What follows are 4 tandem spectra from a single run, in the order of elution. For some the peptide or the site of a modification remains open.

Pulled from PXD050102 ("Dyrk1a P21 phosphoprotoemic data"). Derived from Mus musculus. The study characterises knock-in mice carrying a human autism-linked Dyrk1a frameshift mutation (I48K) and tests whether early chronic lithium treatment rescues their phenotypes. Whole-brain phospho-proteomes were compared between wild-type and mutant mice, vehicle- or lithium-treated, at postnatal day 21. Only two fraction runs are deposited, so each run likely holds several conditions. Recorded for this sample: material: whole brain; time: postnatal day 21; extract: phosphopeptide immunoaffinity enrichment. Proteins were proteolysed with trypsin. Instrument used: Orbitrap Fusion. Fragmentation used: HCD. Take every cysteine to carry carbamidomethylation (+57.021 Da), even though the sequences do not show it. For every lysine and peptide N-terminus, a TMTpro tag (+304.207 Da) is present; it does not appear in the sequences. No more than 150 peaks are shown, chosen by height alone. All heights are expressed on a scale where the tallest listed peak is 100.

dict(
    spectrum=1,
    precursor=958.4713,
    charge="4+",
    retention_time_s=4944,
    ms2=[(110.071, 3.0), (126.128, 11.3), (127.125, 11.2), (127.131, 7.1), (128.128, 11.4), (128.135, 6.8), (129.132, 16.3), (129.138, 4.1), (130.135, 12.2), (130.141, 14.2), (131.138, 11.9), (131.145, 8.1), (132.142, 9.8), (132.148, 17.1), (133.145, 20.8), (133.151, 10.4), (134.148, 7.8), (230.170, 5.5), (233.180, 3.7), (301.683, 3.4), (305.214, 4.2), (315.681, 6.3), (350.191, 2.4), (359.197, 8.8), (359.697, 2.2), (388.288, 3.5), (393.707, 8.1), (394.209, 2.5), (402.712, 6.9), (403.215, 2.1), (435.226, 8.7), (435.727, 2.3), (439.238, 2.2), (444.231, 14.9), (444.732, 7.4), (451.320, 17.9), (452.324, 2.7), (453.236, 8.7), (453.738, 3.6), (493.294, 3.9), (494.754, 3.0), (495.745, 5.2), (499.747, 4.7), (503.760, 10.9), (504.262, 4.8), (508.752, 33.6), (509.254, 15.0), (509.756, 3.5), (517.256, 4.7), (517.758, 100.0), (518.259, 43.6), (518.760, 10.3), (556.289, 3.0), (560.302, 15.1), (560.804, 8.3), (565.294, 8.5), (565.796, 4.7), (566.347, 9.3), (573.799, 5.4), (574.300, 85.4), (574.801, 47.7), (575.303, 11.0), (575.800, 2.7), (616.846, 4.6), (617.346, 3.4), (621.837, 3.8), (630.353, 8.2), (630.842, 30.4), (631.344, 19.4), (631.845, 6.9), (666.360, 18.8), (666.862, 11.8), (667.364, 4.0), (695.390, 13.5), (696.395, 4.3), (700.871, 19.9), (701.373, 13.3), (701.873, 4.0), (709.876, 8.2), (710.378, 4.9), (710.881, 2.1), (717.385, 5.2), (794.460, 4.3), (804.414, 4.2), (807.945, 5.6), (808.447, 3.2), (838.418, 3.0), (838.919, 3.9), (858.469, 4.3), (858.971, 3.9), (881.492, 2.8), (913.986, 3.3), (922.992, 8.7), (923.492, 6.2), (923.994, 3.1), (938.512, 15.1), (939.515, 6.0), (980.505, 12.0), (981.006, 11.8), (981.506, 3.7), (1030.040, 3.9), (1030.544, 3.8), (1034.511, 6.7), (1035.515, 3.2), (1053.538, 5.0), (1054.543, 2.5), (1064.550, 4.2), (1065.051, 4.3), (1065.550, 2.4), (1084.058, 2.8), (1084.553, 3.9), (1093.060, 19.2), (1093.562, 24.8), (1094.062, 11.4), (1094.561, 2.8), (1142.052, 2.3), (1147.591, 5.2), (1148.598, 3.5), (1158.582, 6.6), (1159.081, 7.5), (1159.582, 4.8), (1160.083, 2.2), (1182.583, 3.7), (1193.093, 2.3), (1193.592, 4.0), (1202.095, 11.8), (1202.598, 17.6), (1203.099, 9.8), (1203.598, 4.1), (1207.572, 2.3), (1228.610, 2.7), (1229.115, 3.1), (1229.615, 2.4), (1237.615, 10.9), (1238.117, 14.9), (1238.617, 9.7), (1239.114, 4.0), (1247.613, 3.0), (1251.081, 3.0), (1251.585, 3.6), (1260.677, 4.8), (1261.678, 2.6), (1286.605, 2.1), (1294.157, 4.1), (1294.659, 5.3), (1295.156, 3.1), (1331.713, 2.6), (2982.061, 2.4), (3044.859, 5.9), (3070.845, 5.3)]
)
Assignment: STHSSTELLAS[Phospho]MGSVDETKENGSVEDK
Chance of being right: 75%
Runners-up: STHSSTELLASMGS[Phospho]VDETKENGSVEDK, 25%
The fragments leave the site open.
Taxon: Mus musculus
Observed mass: 3829.856 Da
Marked peaks for the first candidate:
| m/z | ion |
|---|---|
| 451.320 | y1 |
| 566.347 | y2 |
| 695.390 | y3 |
| 794.460 | y4 |
| 881.492 | y5 |
| 938.512 | y6 |
| 493.294 | b2 |
| 630.353 | b3 |
| 315.681 | b3++ |
| 717.385 | b4 |
| 359.197 | b4++ |
| 804.414 | b5 |
| 402.712 | b5++ |
| 453.236 | b6++ |
| 1034.511 | b7 |
| 517.758 | b7++ |
| 1147.591 | b8 |
| 574.300 | b8++ |
| 1260.677 | b9 |
| 630.842 | b9++ |
| 1331.713 | b10 |
| 666.360 | b10++ |
| 913.986 | y11-NH3++ |
| 1064.550 | y14-NH3++ |
| 1093.060 | y15-NH3++ |
| 1158.582 | y16-NH3++ |
| 350.191 | b4-H2O++ |
| 393.707 | b5-H2O++ |
| 444.231 | b6-H2O++ |
| 508.752 | b7-H2O++ |
| 565.294 | b8-H2O++ |
| 621.837 | b9-H2O++ |
| 700.871 | b11-H3PO4++ |
| 838.418 | b14-H3PO4++ |
| 110.071 | imm H |
| 305.214 | intact tag |
| 126.128 | reporter ion |
| 127.125 | reporter ion |
| 127.131 | reporter ion |
| 128.128 | reporter ion |
| 128.135 | reporter ion |
| 129.132 | reporter ion |
| 129.138 | reporter ion |
| 130.135 | reporter ion |
| 130.141 | reporter ion |
| 131.138 | reporter ion |
| 131.145 | reporter ion |
| 132.142 | reporter ion |
| 132.148 | reporter ion |
| 133.145 | reporter ion |
| 133.151 | reporter ion |
| 134.148 | reporter ion |
| 359.697 | b4++ iso1 |
| 394.209 | b5-H2O++ iso1 |
| 403.215 | b5++ iso1 |
| 444.732 | b6-H2O++ iso1 |
| 452.324 | y1 iso1 |
| 453.738 | b6++ iso1 |
| 509.254 | b7-H2O++ iso1 |
| 509.756 | b7-H2O++ iso2 |
| 518.259 | b7++ iso1 |
| 518.760 | b7++ iso2 |
| 565.796 | b8-H2O++ iso1 |
| 574.801 | b8++ iso1 |
| 575.303 | b8++ iso2 |
| 575.800 | b8++ iso3 |
| 631.344 | b9++ iso1 |
| 631.845 | b9++ iso2 |
| 666.862 | b10++ iso1 |
| 667.364 | b10++ iso2 |
| 696.395 | y3 iso1 |
| 701.373 | b11-H3PO4++ iso1 |
| 701.873 | b11-H3PO4++ iso2 |
| 838.919 | b14-H3PO4++ iso1 |
| 939.515 | y6 iso1 |
| 1035.515 | b7 iso1 |
| 1065.051 | y14-NH3++ iso1 |
| 1065.550 | y14-NH3++ iso2 |
| 1093.562 | y15-NH3++ iso1 |
| 1094.062 | y15-NH3++ iso2 |
| 1094.561 | y15-NH3++ iso3 |
| 1148.598 | b8 iso1 |
| 1159.081 | y16-NH3++ iso1 |
| 1159.582 | y16-NH3++ iso2 |
| 1160.083 | y16-NH3++ iso3 |
| 1261.678 | b9 iso1 |

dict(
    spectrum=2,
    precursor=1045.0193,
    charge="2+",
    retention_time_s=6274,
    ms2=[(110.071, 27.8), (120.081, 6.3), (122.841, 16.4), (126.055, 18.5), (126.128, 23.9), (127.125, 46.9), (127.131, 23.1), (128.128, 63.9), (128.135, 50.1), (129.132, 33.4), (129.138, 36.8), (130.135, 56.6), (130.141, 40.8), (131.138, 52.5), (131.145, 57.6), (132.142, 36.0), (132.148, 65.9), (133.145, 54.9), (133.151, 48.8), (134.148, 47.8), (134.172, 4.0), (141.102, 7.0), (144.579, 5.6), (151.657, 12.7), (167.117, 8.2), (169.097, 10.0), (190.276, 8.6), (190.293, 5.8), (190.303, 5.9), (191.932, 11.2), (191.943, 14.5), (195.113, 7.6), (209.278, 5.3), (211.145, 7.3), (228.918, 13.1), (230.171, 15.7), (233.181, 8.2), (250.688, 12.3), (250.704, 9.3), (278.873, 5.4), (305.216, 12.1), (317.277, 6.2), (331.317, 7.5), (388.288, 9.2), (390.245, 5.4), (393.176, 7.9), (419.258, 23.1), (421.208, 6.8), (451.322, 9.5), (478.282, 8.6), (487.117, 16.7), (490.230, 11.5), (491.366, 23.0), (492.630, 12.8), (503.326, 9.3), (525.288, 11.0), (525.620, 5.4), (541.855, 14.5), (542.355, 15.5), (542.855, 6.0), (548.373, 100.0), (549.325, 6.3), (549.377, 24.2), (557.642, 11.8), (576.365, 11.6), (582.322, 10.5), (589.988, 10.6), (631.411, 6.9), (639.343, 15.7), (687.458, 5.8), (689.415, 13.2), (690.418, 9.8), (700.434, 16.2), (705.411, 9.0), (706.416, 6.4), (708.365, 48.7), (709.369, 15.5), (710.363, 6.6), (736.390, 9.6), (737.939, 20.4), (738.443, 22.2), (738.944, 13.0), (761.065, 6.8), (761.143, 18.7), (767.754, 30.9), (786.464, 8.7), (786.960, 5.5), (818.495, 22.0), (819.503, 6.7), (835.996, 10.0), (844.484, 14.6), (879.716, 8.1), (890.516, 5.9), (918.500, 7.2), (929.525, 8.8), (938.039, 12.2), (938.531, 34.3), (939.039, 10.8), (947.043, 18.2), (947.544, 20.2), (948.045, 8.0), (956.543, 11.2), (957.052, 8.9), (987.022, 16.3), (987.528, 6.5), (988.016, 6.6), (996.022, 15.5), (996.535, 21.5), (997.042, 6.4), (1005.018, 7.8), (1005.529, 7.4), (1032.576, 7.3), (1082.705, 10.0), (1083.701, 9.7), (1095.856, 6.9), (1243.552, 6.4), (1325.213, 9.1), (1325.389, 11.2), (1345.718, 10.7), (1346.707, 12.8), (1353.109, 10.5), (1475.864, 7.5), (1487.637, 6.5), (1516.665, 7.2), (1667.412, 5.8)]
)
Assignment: NYGS[Phospho]PLISGST[Phospho]PK
Chance of being right: 75%
Runners-up: NYGS[Phospho]PLIS[Phospho]GSTPK, 15%; NYGS[Phospho]PLISGS[Phospho]TPK, 5%
The fragments leave the site open.
Taxon: Mus musculus
Observed mass: 2088.024 Da
Marked peaks for the first candidate:
| m/z | ion |
|---|---|
| 451.322 | y1 |
| 548.373 | y2 |
| 419.258 | b1 |
| 582.322 | b2 |
| 639.343 | b3 |
| 631.411 | y3-H3PO4 |
| 708.365 | b4-H3PO4 |
| 918.500 | b6-H3PO4 |
| 996.022 | precursor-H3PO4++ |
| 305.216 | intact tag |
| 126.128 | reporter ion |
| 127.125 | reporter ion |
| 127.131 | reporter ion |
| 128.128 | reporter ion |
| 128.135 | reporter ion |
| 129.132 | reporter ion |
| 129.138 | reporter ion |
| 130.135 | reporter ion |
| 130.141 | reporter ion |
| 131.138 | reporter ion |
| 131.145 | reporter ion |
| 132.142 | reporter ion |
| 132.148 | reporter ion |
| 133.145 | reporter ion |
| 133.151 | reporter ion |
| 134.148 | reporter ion |
| 549.377 | y2 iso1 |
| 709.369 | b4-H3PO4 iso1 |

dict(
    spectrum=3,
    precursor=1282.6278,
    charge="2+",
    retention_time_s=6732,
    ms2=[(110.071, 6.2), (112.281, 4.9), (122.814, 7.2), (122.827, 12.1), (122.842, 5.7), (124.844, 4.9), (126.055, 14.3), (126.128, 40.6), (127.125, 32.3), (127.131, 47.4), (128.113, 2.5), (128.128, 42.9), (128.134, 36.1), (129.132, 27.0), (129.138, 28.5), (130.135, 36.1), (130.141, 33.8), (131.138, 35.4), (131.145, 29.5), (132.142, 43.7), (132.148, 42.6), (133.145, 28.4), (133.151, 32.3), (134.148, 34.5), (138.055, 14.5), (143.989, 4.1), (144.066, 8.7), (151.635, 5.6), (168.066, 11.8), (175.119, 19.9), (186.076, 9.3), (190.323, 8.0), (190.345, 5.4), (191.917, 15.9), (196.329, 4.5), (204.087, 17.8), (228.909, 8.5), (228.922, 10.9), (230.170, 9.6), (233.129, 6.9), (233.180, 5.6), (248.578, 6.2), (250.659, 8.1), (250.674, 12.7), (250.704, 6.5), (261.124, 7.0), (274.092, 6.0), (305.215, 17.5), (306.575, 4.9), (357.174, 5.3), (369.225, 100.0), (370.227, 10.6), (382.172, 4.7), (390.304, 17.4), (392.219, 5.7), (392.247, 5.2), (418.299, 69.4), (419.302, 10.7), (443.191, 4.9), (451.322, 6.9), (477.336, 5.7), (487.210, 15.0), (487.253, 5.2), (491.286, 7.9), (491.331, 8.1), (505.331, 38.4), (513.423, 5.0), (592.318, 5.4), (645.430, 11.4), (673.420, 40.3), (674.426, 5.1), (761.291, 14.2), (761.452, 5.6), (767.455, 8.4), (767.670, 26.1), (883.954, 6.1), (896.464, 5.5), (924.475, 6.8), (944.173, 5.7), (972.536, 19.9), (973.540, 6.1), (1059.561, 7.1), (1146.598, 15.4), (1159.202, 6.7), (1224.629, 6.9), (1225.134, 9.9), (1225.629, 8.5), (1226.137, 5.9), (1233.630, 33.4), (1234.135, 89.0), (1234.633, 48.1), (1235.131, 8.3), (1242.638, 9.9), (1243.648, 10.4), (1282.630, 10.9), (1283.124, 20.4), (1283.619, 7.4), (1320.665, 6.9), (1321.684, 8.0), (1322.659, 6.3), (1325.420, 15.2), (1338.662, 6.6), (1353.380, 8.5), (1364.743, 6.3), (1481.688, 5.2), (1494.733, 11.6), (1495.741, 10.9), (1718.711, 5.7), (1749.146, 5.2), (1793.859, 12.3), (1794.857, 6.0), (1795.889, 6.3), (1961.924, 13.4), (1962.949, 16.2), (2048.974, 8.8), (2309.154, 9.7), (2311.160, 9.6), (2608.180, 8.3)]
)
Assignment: ISPAPSDSSPGELFAGGPGS[Phospho]PPR
Chance of being right: 99%
Runners-up: none
Taxon: Mus musculus
Observed mass: 2563.241 Da
Order not shown by the fragments: P3-A4, P5-D7, G11-S20
Marked peaks:
| m/z | ion |
|---|---|
| 175.119 | y1 |
| 369.225 | y3 |
| 418.299 | b1 |
| 505.331 | b2 |
| 673.420 | b4 |
| 972.536 | b7 |
| 1059.561 | b8 |
| 1146.598 | b9 |
| 1243.648 | b10 |
| 592.318 | y6-H3PO4 |
| 924.475 | y10-H3PO4 |
| 1320.665 | y14-H3PO4 |
| 1494.733 | y16-H3PO4 |
| 1793.859 | y19-H3PO4 |
| 1961.924 | y21-H3PO4 |
| 2048.974 | y22-H3PO4 |
| 390.304 | a1 |
| 477.336 | a2 |
| 645.430 | a4 |
| 1233.630 | precursor-H3PO4++ |
| 1282.630 | precursor++ |
| 305.215 | intact tag |
| 126.128 | reporter ion |
| 127.125 | reporter ion |
| 127.131 | reporter ion |
| 128.128 | reporter ion |
| 128.134 | reporter ion |
| 129.132 | reporter ion |
| 129.138 | reporter ion |
| 130.135 | reporter ion |
| 130.141 | reporter ion |
| 131.138 | reporter ion |
| 131.145 | reporter ion |
| 132.142 | reporter ion |
| 132.148 | reporter ion |
| 133.145 | reporter ion |
| 133.151 | reporter ion |
| 134.148 | reporter ion |
| 370.227 | y3 iso1 |
| 419.302 | b1 iso1 |
| 674.426 | b4 iso1 |
| 973.540 | b7 iso1 |
| 1234.135 | precursor-H3PO4++ iso1 |
| 1234.633 | precursor-H3PO4++ iso2 |
| 1235.131 | precursor-H3PO4++ iso3 |
| 1283.124 | precursor++ iso1 |
| 1283.619 | precursor++ iso2 |
| 1495.741 | y16-H3PO4 iso1 |
| 1794.857 | y19-H3PO4 iso1 |

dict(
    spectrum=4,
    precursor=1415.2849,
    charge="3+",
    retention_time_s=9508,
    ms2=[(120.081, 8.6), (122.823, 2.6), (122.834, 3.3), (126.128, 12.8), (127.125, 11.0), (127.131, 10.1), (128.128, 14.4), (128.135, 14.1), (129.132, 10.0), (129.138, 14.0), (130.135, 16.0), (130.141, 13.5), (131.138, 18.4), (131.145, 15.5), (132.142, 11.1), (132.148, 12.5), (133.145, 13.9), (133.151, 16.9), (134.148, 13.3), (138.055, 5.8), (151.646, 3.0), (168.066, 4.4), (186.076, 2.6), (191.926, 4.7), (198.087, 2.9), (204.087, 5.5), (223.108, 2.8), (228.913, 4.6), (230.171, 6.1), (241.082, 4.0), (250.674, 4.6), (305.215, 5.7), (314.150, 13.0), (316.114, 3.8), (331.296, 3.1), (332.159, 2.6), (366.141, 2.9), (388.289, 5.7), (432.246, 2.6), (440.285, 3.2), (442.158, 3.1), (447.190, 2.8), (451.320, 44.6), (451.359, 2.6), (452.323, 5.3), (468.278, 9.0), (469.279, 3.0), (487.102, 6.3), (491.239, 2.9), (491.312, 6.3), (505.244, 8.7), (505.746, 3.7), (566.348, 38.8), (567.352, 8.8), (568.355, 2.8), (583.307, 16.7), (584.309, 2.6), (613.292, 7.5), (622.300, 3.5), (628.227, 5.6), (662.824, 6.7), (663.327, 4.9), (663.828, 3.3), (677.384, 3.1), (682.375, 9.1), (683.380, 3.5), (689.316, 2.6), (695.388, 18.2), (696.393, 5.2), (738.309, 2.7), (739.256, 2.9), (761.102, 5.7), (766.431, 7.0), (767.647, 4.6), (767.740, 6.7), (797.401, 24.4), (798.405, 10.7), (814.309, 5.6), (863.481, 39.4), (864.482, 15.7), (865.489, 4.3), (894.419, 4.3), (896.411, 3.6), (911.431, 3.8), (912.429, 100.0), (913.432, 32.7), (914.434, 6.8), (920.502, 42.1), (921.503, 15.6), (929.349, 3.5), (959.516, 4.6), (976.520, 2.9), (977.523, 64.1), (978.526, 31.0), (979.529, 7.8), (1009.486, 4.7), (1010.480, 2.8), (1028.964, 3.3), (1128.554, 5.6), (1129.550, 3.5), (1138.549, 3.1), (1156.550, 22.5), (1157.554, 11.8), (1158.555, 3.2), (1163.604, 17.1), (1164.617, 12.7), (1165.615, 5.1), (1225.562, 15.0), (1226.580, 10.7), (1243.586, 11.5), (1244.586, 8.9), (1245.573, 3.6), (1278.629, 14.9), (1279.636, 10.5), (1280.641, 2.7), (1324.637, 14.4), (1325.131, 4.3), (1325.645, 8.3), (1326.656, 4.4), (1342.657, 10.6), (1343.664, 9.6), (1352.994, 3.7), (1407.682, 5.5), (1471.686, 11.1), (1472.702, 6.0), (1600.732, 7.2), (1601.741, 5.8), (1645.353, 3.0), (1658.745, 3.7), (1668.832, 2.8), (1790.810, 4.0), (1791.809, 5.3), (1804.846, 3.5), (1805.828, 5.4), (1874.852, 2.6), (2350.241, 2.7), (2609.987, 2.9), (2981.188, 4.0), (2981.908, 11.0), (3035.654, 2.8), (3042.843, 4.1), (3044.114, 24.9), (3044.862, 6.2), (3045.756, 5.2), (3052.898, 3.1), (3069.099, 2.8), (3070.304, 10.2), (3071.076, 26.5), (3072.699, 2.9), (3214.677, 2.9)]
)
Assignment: YDVDDPFSVEEGFSYATEGES[Phospho]QEDWGGPAEDK
Chance of being right: 70%
Runners-up: YDVDDPFSVEEGFS[Phospho]YATEGESQEDWGGPAEDK, 15%; YDVDDPFSVEEGFSYAT[Phospho]EGESQEDWGGPAEDK, 10%
The fragments leave the site open.
Taxon: Mus musculus
Observed mass: 4242.833 Da
Marked peaks for the first candidate:
| m/z | ion |
|---|---|
| 451.320 | y1 |
| 566.348 | y2 |
| 695.388 | y3 |
| 766.431 | y4 |
| 863.481 | y5 |
| 432.246 | y5++ |
| 920.502 | y6 |
| 977.523 | y7 |
| 1163.604 | y8 |
| 1278.629 | y9 |
| 1407.682 | y10 |
| 468.278 | b1 |
| 583.307 | b2 |
| 682.375 | b3 |
| 797.401 | b4 |
| 912.429 | b5 |
| 1009.486 | b6 |
| 1156.550 | b7 |
| 1243.586 | b8 |
| 1342.657 | b9 |
| 1471.686 | b10 |
| 1600.732 | b11 |
| 1804.846 | b13 |
| 677.384 | y3-H2O |
| 959.516 | y7-H2O |
| 1790.810 | y14-H3PO4 |
| 3070.304 | y25-H2O |
| 894.419 | b5-H2O |
| 1138.549 | b7-H2O |
| 1225.562 | b8-H2O |
| 1324.637 | b9-H2O |
| 440.285 | a1 |
| 1128.554 | a7 |
| 314.150 | internal PFS-H2O |
| 316.114 | internal EEG |
| 332.159 | internal PFS |
| 447.190 | internal DPFS |
| 689.316 | internal PFSVEE |
| 120.081 | imm F |
| 305.215 | intact tag |
| 126.128 | reporter ion |
| 127.125 | reporter ion |
| 127.131 | reporter ion |
| 128.128 | reporter ion |
| 128.135 | reporter ion |
| 129.132 | reporter ion |
| 129.138 | reporter ion |
| 130.135 | reporter ion |
| 130.141 | reporter ion |
| 131.138 | reporter ion |
| 131.145 | reporter ion |
| 132.142 | reporter ion |
| 132.148 | reporter ion |
| 133.145 | reporter ion |
| 133.151 | reporter ion |
| 134.148 | reporter ion |
| 452.323 | y1 iso1 |
| 469.279 | b1 iso1 |
| 567.352 | y2 iso1 |
| 568.355 | y2 iso2 |
| 584.309 | b2 iso1 |
| 683.380 | b3 iso1 |
| 696.393 | y3 iso1 |
| 798.405 | b4 iso1 |
| 864.482 | y5 iso1 |
| 865.489 | y5 iso2 |
| 913.432 | b5 iso1 |
| 914.434 | b5 iso2 |
| 921.503 | y6 iso1 |
| 978.526 | y7 iso1 |
| 979.529 | y7 iso2 |
| 1129.550 | a7 iso1 |
| 1157.554 | b7 iso1 |
| 1158.555 | b7 iso2 |
| 1164.617 | y8 iso1 |
| 1165.615 | y8 iso2 |
| 1244.586 | b8 iso1 |
| 1279.636 | y9 iso1 |
| 1280.641 | y9 iso2 |
| 1325.645 | b9-H2O iso1 |
| 1326.656 | b9-H2O iso2 |
| 1343.664 | b9 iso1 |
| 1472.702 | b10 iso1 |
| 1601.741 | b11 iso1 |
| 1791.809 | y14-H3PO4 iso1 |